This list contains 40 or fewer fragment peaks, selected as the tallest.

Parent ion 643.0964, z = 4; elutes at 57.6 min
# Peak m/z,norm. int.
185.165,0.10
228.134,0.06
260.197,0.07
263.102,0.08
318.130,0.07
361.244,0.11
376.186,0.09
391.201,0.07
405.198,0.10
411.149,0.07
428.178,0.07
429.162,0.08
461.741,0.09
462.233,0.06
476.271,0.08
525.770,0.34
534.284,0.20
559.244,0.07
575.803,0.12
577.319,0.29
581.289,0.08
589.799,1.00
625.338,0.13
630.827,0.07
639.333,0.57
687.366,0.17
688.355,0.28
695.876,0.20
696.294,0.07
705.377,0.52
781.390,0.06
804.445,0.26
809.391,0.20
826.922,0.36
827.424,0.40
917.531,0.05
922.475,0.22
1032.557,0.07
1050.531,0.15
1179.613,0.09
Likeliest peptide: ATDRDHLLQQVLFDLVQTDTIK [99%]
Modifications: none; Intensity explained: 86%; Cleavages seen: 16 of 21; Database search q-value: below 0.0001; Observed mass: 2568.356 Da; Order not fixed by the main ion series: T2-D5, H6-L7, I21-K22
Ions assigned: 589.799: b10++; 639.333: b11++; 705.377: y6; 827.424: b14++ isotope; 826.922: b14++; 525.770: b9++; 577.319: y5; 688.355: y6-NH3; 804.445: y7; 922.475: b8; 809.391: b7; 695.876: b12++; 687.366: y6-H2O; 1050.531: b9; 625.338: y21++++; 361.244: y3; 405.198: b7++; 461.741: b8++; 376.186: int LFD; 476.271: y4; 581.289: b10-NH3++; 263.102: int FD; 260.197: y2; 318.130: int TDT; 559.244: b5; 1032.557: y9; 781.390: a7; 228.134: int QV; 917.531: y8

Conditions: Organism of origin: Salmonella enterica subsp. enterica serovar Cerro. Sample conditions: strain: Cerro 87; material: cell lysate pull-down; medium: LB; treatment: PT-modified DNA probe B12 pull-down. The peptides result from digestion with trypsin. Acquisition instrument: Q Exactive.